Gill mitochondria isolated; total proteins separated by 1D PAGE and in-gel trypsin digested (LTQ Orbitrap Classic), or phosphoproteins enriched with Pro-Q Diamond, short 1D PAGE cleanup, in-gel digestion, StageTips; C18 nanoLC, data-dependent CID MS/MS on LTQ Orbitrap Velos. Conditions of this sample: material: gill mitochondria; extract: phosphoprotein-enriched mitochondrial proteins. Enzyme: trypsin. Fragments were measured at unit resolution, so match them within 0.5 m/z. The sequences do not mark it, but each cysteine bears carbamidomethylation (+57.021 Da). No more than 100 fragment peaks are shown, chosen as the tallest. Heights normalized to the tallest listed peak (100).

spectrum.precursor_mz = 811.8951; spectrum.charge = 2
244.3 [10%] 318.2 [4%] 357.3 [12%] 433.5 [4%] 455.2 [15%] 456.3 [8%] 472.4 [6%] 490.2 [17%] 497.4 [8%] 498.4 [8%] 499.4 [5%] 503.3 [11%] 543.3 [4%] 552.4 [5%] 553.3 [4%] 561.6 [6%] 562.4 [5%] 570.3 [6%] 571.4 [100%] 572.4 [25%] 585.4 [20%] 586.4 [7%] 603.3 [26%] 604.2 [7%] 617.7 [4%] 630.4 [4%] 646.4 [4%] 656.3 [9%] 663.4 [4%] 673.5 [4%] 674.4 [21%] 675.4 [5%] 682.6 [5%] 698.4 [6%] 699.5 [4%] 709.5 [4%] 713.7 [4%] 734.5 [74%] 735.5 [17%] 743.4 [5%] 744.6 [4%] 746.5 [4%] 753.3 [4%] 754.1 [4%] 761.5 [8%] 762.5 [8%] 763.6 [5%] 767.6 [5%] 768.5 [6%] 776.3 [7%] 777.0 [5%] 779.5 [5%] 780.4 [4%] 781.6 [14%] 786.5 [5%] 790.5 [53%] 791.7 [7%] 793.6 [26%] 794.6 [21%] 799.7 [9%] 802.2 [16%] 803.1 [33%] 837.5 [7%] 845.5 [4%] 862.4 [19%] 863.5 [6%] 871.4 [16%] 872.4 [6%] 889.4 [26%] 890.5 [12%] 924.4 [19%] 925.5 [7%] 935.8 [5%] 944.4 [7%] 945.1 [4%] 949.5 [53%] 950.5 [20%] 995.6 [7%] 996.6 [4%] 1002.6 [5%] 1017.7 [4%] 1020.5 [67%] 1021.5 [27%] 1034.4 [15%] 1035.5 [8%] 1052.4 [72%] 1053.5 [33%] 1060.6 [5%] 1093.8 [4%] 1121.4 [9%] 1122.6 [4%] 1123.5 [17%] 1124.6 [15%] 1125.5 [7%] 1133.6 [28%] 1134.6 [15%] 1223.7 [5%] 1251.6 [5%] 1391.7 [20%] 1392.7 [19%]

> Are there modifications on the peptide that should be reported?
No modification to report.

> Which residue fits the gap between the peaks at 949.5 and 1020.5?
Gap of 71.0 observed, consistent with residue mass 71.0 for alanine (A).

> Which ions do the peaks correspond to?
[(318.2, "b3"), (490.2, "b5"), (571.4, "y5"), (572.4, "y5 iso1"), (585.4, "b6-H2O"), (586.4, "b6-H2O iso1"), (603.3, "b6"), (604.2, "b6 iso1"), (646.4, "a7"), (656.3, "b7-H2O"), (674.4, "b7"), (675.4, "b7 iso1"), (734.5, "y6"), (735.5, "y6 iso1"), (743.4, "b8-H2O"), (746.5, "y14^2"), (761.5, "b8"), (803.1, "p-H2O^2"), (845.5, "y7-NH3"), (862.4, "y7"), (863.5, "y7 iso1"), (871.4, "b9-H2O"), (889.4, "b9"), (890.5, "b9 iso1"), (949.5, "y8"), (950.5, "y8 iso1"), (1020.5, "y9"), (1021.5, "y9 iso1"), (1034.4, "b10-H2O"), (1052.4, "b10"), (1053.5, "b10 iso1"), (1133.6, "y10"), (1134.6, "y10 iso1"), (1391.7, "b13"), (1392.7, "b13 iso1")]

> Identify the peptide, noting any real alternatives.
MADTAIASQYPEIGR
Chance of being right: 0.99
Other possibilities: -

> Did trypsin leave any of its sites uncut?
Zero.

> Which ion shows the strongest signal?
That peak, m/z 571.4, is y5: the last 5 residues (PEIGR), charge 1+.

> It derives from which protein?
39S ribosomal protein L37, mitochondrial (A0A8W8L4X7), residues 183 to 197; it is shared, with other genes numbering 1.